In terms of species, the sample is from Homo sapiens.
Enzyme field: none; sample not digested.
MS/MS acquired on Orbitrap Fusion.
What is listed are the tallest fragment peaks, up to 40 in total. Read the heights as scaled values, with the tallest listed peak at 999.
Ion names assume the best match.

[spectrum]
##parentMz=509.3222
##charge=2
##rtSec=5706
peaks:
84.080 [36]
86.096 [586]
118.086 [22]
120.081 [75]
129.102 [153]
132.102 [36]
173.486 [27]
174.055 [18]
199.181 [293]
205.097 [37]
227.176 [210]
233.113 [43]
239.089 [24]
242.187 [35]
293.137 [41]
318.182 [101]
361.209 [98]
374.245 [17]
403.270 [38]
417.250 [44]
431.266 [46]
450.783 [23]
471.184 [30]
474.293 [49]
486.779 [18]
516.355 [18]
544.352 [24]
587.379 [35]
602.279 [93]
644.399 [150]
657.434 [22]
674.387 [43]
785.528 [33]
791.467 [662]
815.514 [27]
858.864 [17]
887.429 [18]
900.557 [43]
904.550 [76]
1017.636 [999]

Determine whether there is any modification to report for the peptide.
No, none to report.

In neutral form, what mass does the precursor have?
Computed: 1016.630 Da. Method: (m/z − 1.00728) × 2.

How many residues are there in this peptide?
A total of 9 residues.

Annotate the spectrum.
y(1)+ +V at 118.086 | y(2)+ +D at 233.113 | y(3)+ +K at 361.209 | y(4)+ +I at 474.293 | y(5)+ +L at 587.379 | y(6)+ +G at 644.399 | y(7)+ +F at 791.467 | y(8)+ +L at 904.550 | b(2)+ +IL at 227.176 | b(3)+ +F at 374.245 | b(4)+ +G at 431.266 | b(5)+ +L at 544.352 | b(6)+ +I at 657.434 | b(7)+ +K at 785.528 | b(8)+ +D at 900.557 | b(8)++ at 450.783 | a(2)+ at 199.181 | a(4)+ at 403.270 | a(5)+ at 516.355 | precursor+ at 1017.636 | internal-FG at 205.097 | internal-IK at 242.187 | internal-LFG at 318.182 | imm(K-NH3) at 84.080 | imm(L/I) at 86.096 | imm(F) at 120.081

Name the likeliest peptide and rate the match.
ILFGLIKDV (99%)

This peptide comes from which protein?
Pre-mRNA-splicing factor ATP-dependent RNA helicase DHX16 (DHX16, O60231), residues 531 to 539.